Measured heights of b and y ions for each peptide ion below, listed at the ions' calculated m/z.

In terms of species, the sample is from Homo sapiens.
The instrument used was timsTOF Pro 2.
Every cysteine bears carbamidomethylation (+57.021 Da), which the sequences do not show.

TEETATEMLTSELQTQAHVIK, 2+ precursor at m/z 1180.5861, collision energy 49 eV
[
mz=359.265 int=364 "y3"
mz=360.140 int=999 "b3"
mz=496.324 int=294 "y4"
mz=532.225 int=329 "b5"
mz=567.361 int=400 "y5"
mz=762.315 int=247 "b7"
mz=796.468 int=787 "y7"
mz=924.526 int=681 "y8"
mz=1037.610 int=400 "y9"
mz=1253.685 int=294 "y11"
mz=1323.562 int=153 "b12"
mz=1354.733 int=681 "y12"
mz=1467.817 int=905 "y13"
mz=1598.857 int=118 "y14"
]

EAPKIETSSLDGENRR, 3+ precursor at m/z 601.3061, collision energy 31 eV
[
mz=201.087 int=355 "b2"
mz=316.167 int=716 "y5^2"
mz=430.223 int=350 "y7^2"
mz=445.263 int=266 "y3"
mz=517.255 int=205 "y9^2"
mz=567.779 int=511 "y10^2"
mz=631.327 int=389 "y5"
mz=632.300 int=433 "y11^2"
mz=688.842 int=588 "y12^2"
mz=746.354 int=83 "y6"
mz=752.889 int=999 "y13^2"
mz=801.416 int=416 "y14^2"
mz=1033.502 int=67 "y9"
]

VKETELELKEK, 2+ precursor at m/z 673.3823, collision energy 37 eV
[
mz=276.155 int=861 "y2"
mz=357.213 int=512 "b3"
mz=404.250 int=999 "y3"
mz=517.334 int=262 "y4"
mz=587.304 int=350 "b5"
mz=646.377 int=412 "y5"
mz=700.388 int=300 "b6"
mz=829.430 int=537 "b7"
mz=888.504 int=262 "y7"
mz=942.514 int=287 "b8"
mz=989.551 int=512 "y8"
mz=1070.609 int=874 "b9"
mz=1118.594 int=537 "y9"
mz=1199.652 int=287 "b10"
mz=1246.689 int=325 "y10"
]